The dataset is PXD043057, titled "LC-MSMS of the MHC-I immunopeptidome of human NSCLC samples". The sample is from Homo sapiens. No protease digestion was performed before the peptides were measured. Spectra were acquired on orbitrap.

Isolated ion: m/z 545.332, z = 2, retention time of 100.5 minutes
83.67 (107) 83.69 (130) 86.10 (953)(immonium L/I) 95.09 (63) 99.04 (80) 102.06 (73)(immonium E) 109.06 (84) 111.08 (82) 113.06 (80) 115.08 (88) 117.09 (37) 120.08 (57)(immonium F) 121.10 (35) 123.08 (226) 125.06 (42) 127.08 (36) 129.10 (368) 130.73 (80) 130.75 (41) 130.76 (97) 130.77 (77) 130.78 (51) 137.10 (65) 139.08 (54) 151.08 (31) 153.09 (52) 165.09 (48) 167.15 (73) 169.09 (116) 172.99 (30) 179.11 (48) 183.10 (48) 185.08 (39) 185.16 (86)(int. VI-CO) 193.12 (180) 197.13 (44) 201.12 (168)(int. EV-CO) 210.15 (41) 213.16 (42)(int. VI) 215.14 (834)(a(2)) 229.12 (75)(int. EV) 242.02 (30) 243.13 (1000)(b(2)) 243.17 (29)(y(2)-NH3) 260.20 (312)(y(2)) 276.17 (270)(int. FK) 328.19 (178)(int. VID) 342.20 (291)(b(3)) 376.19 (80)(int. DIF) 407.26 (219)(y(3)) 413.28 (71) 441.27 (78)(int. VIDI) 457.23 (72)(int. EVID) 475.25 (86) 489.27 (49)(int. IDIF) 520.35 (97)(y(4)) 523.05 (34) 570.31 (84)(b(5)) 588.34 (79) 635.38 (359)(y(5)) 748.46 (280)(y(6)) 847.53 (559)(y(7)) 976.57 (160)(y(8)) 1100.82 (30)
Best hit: LEVIDIFKI
Match probability: 99%
Calculated mass: 1088.6481 Da; Explained intensity: 68%; Backbone bonds with an ion: 7 of 8; From protein: Poly [ADP-ribose] polymerase 1 (PARP1, P09874); Residues: 831-839; Protein's organism: Homo sapiens; Measured neutral mass: 1088.649 Da